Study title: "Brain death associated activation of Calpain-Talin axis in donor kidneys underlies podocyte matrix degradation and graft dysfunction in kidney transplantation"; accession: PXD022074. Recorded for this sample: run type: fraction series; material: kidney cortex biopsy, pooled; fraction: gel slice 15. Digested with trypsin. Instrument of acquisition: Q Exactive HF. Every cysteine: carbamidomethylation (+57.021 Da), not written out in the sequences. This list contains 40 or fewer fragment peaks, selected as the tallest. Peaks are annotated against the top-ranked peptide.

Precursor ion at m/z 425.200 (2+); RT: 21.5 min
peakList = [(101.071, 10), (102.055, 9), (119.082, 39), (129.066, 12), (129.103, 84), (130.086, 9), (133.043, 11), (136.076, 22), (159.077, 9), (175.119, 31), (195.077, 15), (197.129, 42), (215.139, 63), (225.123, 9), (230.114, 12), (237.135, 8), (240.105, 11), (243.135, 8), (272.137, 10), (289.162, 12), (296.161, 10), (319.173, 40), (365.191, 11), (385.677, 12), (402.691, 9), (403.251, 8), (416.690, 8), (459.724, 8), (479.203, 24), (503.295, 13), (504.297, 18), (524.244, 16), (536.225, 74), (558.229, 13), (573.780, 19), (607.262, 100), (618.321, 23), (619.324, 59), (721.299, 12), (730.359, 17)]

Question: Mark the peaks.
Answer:
- int AG-CO, 101.071
- a1, 102.055
- int AG, 129.066
- imm(C(cam)), 133.043
- y1, 175.119
- a2, 215.139
- b2-H2O, 225.123
- y4++, 240.105
- b2, 243.135
- b3-H2O, 296.161
- y3, 319.173
- y4, 479.203
- y5, 536.225
- y6, 607.262

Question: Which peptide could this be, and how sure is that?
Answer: ELAGCGSR (confidence 0.99)

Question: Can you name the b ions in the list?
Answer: b2.

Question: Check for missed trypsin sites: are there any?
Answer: No missed cleavages.